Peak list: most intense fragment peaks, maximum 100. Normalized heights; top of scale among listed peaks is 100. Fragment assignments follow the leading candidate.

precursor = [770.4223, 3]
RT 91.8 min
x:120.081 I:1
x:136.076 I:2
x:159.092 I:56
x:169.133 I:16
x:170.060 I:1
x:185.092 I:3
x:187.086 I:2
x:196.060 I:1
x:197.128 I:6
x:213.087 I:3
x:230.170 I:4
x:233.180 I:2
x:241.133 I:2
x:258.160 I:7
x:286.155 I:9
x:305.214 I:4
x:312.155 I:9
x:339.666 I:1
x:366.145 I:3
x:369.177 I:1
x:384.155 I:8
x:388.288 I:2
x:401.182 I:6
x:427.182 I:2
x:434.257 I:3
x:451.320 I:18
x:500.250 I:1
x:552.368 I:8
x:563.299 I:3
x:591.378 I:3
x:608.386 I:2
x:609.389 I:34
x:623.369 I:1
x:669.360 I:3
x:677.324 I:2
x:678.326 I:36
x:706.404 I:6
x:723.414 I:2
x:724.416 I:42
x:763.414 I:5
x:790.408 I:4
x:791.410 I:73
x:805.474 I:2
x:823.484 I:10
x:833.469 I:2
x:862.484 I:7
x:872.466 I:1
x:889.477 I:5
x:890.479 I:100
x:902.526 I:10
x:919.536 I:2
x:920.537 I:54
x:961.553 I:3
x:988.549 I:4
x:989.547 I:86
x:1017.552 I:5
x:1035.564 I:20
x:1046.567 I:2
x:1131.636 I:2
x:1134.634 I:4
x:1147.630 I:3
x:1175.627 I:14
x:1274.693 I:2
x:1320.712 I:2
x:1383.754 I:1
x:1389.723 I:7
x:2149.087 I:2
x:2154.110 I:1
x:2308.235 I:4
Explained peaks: 890.48 [b5], 989.55 [b6], 791.41 [b4], 159.09 [imm W], 920.54 [y6], 724.42 [y4], 678.33 [b3], 609.39 [y3], 1035.56 [y7], 451.32 [y1], 169.13 [int(PV-28)], 1175.63 [b7], 823.48 [y5], 902.53 [y6-18], 312.16 [int(VDP)], 286.16 [int(VW)], 552.37 [y2], 258.16 [int(VW-28)], 862.48 [a5], 1389.72 [b9], 401.18 [int(WVD)], 706.40 [y4-18], 197.13 [int(PV)], 1017.55 [y7-18], 763.41 [a4], 1134.63 [y8], 305.21 [tag ion], 434.26 [b1], 961.55 [a6], 563.30 [b2], 213.09 [int(DP)], 591.38 [y3-18], 185.09 [int(DP-28)], 1147.63 [a7], 427.18 [int(DPVD)], 1274.69 [b8], 1320.71 [y9], 805.47 [y5-18], 872.47 [b5-18], 500.25 [int(VWVD)], 369.18 [int(PVDG)]
Suggested sequence: [TMTpro]-EEDLVVWVDPVDGTK[TMTpro] (confidence 99%)
PTMs: a TMTpro tag on the N-terminus and a TMTpro tag on K15
Calculated monoisotopic mass: 2308.2448 Da
Mass error: +0.1 ppm
Matched intensity: 91%
Bond coverage: 14 of 14
Source protein: 3'(2'),5'-bisphosphate nucleotidase 1 (Bpnt1, Q9Z1N4)
Protein positions: 109-123
Precursor neutral mass: 2308.245 Da

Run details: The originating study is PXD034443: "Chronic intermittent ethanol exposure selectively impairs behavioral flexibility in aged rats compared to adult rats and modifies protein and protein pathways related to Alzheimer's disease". Sample source (organism): Rattus norvegicus. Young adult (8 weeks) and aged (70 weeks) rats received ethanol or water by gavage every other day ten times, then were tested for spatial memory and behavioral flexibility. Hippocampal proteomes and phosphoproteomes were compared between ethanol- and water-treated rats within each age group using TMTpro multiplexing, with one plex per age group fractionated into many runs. Sample details: material: hippocampus; time: young adult (8 weeks old at start); tmt mix: ethanol gavage and water gavage rats; fraction: 15. Peptides were generated by digestion with trypsin. Instrument for these spectra: Q Exactive HF.